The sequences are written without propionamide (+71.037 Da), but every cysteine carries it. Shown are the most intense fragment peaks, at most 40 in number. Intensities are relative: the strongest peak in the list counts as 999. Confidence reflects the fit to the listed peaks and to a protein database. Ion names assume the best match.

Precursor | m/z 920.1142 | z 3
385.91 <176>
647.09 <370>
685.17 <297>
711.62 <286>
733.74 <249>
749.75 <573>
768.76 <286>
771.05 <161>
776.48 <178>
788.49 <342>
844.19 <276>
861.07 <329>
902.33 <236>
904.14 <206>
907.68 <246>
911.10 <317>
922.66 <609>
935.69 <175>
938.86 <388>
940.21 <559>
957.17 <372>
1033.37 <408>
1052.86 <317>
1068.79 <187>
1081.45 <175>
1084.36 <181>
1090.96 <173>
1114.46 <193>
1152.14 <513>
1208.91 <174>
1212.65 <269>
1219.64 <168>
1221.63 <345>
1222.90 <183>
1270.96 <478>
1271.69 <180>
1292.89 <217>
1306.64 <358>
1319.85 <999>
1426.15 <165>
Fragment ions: y11 = 1222.90; y12 +P = 1319.85; b7 = 749.75; b12 = 1292.89; b12^2 = 647.09; b20^2 = 1090.96; b22^2 +DF = 1221.63; b13-H2O^2 = 711.62
Best match: M(ox)GKSSIEVESVEFPEDVTQADFVAK
Confidence in the match: 90%
Modifications: oxidation on M1 | Elemental formula: C120H188N28O44S | Theoretical neutral mass: 2757.3055 Da | Precursor error: +5.5 ppm | Backbone bonds with an ion: 6 of 24 | From protein: Bifunctional protein FolD (folD, A0A4P9CB19) | Protein positions: 57-81 | Measured neutral mass: 2757.321 Da | Order taken from the database: M1-E7, V8-E12, E15-A20, D21-F22, V23-K25

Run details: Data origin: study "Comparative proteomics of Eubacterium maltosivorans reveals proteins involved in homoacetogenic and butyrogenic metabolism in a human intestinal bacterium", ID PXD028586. Sample species: Eubacterium maltosivorans. Cleaved with trypsin. Spectra were acquired by CID fragmentation; the instrument was LTQ Orbitrap. Fragment tolerance: 0.5 m/z.